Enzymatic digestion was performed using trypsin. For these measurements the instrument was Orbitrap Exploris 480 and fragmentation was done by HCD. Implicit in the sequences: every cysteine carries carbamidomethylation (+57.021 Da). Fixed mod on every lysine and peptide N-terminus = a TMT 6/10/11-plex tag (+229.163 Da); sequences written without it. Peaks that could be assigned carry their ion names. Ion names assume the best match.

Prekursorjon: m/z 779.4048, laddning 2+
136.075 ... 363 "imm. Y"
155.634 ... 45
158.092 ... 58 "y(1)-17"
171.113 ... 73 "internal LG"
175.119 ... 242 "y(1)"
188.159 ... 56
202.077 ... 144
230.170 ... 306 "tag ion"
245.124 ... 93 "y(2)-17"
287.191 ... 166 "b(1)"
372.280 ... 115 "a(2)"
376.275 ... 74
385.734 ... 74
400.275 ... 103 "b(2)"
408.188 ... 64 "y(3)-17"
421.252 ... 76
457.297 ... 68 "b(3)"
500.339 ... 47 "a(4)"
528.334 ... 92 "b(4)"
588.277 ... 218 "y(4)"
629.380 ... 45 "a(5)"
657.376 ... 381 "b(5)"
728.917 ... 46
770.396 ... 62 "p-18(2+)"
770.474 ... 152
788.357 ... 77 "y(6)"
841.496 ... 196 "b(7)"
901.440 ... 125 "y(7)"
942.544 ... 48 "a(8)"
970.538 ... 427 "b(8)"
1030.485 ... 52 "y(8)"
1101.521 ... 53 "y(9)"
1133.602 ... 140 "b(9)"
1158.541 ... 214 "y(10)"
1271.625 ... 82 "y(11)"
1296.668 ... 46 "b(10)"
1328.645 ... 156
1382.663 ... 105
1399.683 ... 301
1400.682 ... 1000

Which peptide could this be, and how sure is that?
GLGAEIAQ(+0.98)YYSR
Match confidence: fairly confident